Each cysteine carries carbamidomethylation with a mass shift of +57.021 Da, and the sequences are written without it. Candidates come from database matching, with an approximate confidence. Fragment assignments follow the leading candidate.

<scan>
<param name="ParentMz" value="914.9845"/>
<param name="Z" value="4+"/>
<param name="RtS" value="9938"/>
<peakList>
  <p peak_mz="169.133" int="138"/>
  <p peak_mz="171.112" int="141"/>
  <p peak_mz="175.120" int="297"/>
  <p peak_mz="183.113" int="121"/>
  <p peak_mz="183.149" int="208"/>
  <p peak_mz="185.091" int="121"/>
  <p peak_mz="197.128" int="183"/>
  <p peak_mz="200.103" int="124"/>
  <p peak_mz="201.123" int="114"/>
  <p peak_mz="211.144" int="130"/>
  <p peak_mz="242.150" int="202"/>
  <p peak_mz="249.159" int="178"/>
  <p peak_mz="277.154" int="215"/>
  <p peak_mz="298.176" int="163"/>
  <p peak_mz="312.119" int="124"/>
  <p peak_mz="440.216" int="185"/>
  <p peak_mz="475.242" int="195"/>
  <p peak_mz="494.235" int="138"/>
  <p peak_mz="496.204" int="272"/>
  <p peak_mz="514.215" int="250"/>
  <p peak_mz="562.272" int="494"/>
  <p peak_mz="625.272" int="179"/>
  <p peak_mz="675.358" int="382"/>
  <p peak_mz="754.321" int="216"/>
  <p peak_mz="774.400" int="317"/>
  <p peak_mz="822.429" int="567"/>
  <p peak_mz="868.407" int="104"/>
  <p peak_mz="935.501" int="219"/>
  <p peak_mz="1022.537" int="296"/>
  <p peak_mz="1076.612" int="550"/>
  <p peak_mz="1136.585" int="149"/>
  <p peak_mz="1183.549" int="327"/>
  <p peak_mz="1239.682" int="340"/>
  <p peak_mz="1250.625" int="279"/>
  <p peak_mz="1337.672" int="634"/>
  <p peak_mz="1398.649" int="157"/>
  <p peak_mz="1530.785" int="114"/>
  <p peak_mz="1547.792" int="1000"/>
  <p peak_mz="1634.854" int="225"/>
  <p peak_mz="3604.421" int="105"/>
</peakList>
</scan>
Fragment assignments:
y1 +R	175.120
y3 +YH	475.242
y4 +S	562.272
y5 +L	675.358
y6 +F	822.429
y7 +L	935.501
y8 +S	1022.537
y9 +N	1136.585
y10 +N	1250.625
y11 +S	1337.672
y13 +PL	1547.792
y13²⁺	774.400
y14 +S	1634.854
b9	1076.612
b10 +Y	1239.682
y13-NH3	1530.785
b2-NH3	183.113
internal PV-CO	169.133
internal GI	171.112
internal PL-CO	183.149
internal SP	185.091
internal PV	197.128
internal AQ	200.103
internal LS	201.123
internal PL	211.144
internal LQ	242.150
internal YL-CO	249.159
internal YL	277.154
internal SPL	298.176
internal YLY	440.216
Possible peptides:
1. KAPVLQYLYYLAQVGIAMSPLSNNSLFLSYHR, probability 90%
PTMs: none | Matched intensity: 82% | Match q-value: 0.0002 | Order not shown by the fragments: K1-Y9, L11-M18, P20-L21, Y30-H31

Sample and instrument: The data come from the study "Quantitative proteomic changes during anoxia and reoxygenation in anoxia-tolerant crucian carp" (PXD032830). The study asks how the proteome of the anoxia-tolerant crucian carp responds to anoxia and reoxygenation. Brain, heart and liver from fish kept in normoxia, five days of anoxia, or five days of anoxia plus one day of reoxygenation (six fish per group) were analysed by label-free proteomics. Experimental condition: organism: Carassius carassius. Peptides were generated by digestion with trypsin. Recorded on Q Exactive.